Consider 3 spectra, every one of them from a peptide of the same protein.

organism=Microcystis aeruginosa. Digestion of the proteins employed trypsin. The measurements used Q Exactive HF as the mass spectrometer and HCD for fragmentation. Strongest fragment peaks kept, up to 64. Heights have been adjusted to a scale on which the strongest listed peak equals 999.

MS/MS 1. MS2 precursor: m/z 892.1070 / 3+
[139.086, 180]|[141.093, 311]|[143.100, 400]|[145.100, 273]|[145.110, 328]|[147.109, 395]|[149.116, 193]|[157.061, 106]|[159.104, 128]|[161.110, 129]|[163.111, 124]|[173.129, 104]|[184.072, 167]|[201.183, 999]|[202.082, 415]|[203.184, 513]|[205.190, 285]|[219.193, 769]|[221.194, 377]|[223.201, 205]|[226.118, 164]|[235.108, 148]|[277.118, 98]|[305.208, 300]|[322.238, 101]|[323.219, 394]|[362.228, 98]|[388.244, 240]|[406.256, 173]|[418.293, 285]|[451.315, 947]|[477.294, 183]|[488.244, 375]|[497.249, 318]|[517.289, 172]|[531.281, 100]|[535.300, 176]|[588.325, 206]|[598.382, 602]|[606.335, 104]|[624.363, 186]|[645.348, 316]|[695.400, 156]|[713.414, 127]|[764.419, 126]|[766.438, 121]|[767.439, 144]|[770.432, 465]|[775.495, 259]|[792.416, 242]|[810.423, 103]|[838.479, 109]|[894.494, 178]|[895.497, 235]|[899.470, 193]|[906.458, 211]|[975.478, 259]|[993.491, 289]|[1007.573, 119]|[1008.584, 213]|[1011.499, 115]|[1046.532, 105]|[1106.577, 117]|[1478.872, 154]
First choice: [+304.2054]-TEAGFNSINSSTDFEGDFK[+304.2054]
Confidence: confident, 99%
Other candidates: n/a
Marked peaks: 451.32 is y1 | 598.38 is y2 | 770.43 is y4 | 645.35 is b4-H2O | 305.21 is cleaved tag | 993.49 is b7-H2O | 792.42 is b5-H2O | 906.46 is b6-H2O | 588.33 is b3-H2O | 899.47 is y5 | 535.30 is b2 | 406.26 is b1 | 517.29 is b2-H2O | 695.40 is y3-H2O | 713.41 is y3 | 1106.58 is b8-H2O | 1011.50 is b7 | 1046.53 is y6 | 606.34 is b3 | 810.42 is b5

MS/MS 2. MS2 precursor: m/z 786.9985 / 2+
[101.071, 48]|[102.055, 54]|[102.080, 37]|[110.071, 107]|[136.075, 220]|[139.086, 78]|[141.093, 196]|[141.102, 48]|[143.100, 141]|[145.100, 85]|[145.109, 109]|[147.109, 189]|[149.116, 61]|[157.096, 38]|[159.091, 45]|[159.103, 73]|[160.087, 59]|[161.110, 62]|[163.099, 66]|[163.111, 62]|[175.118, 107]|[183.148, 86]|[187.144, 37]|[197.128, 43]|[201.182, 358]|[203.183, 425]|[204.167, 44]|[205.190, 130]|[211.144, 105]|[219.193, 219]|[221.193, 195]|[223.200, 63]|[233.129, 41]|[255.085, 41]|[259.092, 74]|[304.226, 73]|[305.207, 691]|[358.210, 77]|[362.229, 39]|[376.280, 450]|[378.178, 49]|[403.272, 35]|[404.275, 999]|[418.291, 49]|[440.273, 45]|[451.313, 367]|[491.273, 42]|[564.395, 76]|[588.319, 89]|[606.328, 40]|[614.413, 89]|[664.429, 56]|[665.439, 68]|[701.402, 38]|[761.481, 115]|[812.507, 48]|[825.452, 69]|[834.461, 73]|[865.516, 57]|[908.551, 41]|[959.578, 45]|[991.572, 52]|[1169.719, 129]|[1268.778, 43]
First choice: [+304.2054]-VPLFFTIK[+304.2054]
Confidence: confident, 99%
Other candidates: n/a
Marked peaks: 404.28 is b1 | 305.21 is cleaved tag | 376.28 is a1 | 451.31 is y1 | 1169.72 is y7 | 761.48 is b4 | 614.41 is b3 | 358.21 is internal-PLF | 564.40 is y2 | 665.44 is y3 | 991.57 is b6-H2O | 812.51 is y4 | 959.58 is y5 | 908.55 is b5

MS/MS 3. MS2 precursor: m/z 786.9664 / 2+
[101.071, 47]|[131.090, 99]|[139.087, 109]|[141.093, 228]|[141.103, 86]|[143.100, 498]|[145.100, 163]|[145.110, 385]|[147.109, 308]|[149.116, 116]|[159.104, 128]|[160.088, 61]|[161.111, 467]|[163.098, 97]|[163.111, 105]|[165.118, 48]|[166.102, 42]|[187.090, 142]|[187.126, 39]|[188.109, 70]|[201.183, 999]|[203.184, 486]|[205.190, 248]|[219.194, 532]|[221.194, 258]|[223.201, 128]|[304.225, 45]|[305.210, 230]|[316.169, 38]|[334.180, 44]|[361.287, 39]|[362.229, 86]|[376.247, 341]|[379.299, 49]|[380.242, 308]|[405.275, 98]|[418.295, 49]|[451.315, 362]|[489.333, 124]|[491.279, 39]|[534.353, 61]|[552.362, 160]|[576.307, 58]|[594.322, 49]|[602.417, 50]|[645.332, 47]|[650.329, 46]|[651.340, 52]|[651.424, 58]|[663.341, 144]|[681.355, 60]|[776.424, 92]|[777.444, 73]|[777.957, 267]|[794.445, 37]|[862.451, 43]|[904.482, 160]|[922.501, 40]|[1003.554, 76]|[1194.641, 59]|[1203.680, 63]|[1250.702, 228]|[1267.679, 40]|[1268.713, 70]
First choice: [+304.2054]-GTMSLQVTK[+304.2054]
Confidence: confident, 99%
Other candidates: n/a
Marked peaks: 451.32 is y1 | 777.96 is parent-H2O++ | 305.21 is cleaved tag | 552.36 is y2 | 904.48 is b6-H2O | 663.34 is b4-H2O | 776.42 is b5-H2O | 362.23 is b1 | 1003.55 is b7-H2O | 534.35 is y2-H2O | 681.36 is b4 | 651.42 is y3 | 576.31 is b3-H2O | 594.32 is b3 | 101.07 is imm. Q | 922.50 is b6 | 794.45 is b5

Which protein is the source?
Photosystem II extrinsic protein O (psbO, B0JTE4).

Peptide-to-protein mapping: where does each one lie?
VPLFFTIK (145-152), TEAGFNSINSSTDFEGDFK (158-176), GTMSLQVTK (225-233).

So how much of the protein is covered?
A total of 36 of 277 residues (13%).